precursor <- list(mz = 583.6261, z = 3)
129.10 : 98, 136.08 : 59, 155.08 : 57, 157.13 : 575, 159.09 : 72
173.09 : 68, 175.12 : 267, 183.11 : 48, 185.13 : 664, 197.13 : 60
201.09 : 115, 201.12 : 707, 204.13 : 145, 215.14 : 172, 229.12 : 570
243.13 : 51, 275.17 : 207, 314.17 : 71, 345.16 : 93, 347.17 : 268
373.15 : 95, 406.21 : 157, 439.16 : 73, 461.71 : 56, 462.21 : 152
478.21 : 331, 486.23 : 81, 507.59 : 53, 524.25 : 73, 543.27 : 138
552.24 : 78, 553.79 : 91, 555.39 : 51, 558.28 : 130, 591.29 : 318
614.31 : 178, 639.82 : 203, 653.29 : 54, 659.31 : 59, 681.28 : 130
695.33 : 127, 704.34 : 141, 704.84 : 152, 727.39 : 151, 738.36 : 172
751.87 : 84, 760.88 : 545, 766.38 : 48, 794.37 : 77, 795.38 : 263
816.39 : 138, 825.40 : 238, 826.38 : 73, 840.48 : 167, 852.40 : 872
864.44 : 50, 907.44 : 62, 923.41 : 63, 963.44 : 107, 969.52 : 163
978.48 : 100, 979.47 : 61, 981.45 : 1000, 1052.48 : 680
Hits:
  VELEN(deam)GHEIIAHMAGK [95%]
Modifications: deamidation on N5; Formula: C75H121N21O25S; Monoisotopic mass: 1747.8563 Da; Backbone bonds with an ion: 13 of 15; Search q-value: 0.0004; Protein: Translation initiation factor IF-1 (infA, A1B2Z3); Protein positions: 24-39; Stretches of unproven order: N5-G6, G15-K16
Fragment annotation:
129.10 : 98 y1-H2O, 136.08 : 59 unassigned, 155.08 : 57 unassigned, 157.13 : 575 unassigned, 159.09 : 72 unassigned
173.09 : 68 unassigned, 175.12 : 267 unassigned, 183.11 : 48 unassigned, 185.13 : 664 unassigned, 197.13 : 60 unassigned
201.09 : 115 unassigned, 201.12 : 707 a2, 204.13 : 145 y2, 215.14 : 172 unassigned, 229.12 : 570 b2
243.13 : 51 unassigned, 275.17 : 207 y3, 314.17 : 71 unassigned, 345.16 : 93 unassigned, 347.17 : 268 unassigned
373.15 : 95 unassigned, 406.21 : 157 y4, 439.16 : 73 internal-EN(deam)GH, 461.71 : 56 unassigned, 462.21 : 152 unassigned
478.21 : 331 unassigned, 486.23 : 81 unassigned, 507.59 : 53 y14+++, 524.25 : 73 unassigned, 543.27 : 138 y5
552.24 : 78 unassigned, 553.79 : 91 y10++, 555.39 : 51 unassigned, 558.28 : 130 unassigned, 591.29 : 318 unassigned
614.31 : 178 y6, 639.82 : 203 y12++, 653.29 : 54 unassigned, 659.31 : 59 unassigned, 681.28 : 130 unassigned
695.33 : 127 y13-H2O++, 704.34 : 141 y13++, 704.84 : 152 y13++ isotope, 727.39 : 151 y7, 738.36 : 172 unassigned
751.87 : 84 y14-H2O++, 760.88 : 545 y14++, 766.38 : 48 unassigned, 794.37 : 77 unassigned, 795.38 : 263 unassigned
816.39 : 138 y15-H2O++, 825.40 : 238 y15++, 826.38 : 73 unassigned, 840.48 : 167 y8, 852.40 : 872 unassigned
864.44 : 50 unassigned, 907.44 : 62 unassigned, 923.41 : 63 unassigned, 963.44 : 107 unassigned, 969.52 : 163 y9
978.48 : 100 unassigned, 979.47 : 61 unassigned, 981.45 : 1000 unassigned, 1052.48 : 680 unassigned

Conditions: The analysed material came from Paracoccus denitrificans SD1. Recorded for this sample: material: cells. Digestion protease: trypsin. How were the spectra acquired? On Orbitrap Exploris 480, using HCD.